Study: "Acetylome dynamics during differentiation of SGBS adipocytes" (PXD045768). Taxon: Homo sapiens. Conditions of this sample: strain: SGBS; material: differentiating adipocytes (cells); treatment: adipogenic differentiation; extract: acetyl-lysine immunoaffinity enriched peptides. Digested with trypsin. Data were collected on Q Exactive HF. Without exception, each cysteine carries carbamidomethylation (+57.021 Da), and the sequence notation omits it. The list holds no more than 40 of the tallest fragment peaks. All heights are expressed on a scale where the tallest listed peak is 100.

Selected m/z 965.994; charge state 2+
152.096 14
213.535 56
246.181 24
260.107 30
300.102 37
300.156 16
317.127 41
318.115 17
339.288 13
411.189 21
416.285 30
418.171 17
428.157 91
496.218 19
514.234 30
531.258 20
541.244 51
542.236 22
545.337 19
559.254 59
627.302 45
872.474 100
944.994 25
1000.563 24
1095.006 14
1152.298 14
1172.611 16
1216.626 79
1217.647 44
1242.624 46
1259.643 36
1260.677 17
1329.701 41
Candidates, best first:
1) EGMQLISEK(ac)PETEAVVK isolated at M+1 (0.85)
Modified residues: acetylation on K9; Chemical formula: C83H140N20O30S; Monoisotopic mass: 1928.9765 Da; Cleavages seen: 6 of 16; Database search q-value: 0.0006; Organism: Homo sapiens; Neutral mass: 1929.973 Da (M+1 peak)
Peak annotations:
mz,ion
246.181,y2
300.102,b3-H2O
300.156,internal EAV
317.127,internal GMQ
318.115,b3
416.285,y4
428.157,b4-H2O
531.258,a5
541.244,b5-H2O
542.236,b5-NH3
545.337,y5
559.254,b5
627.302,internal PETEAV
872.474,y8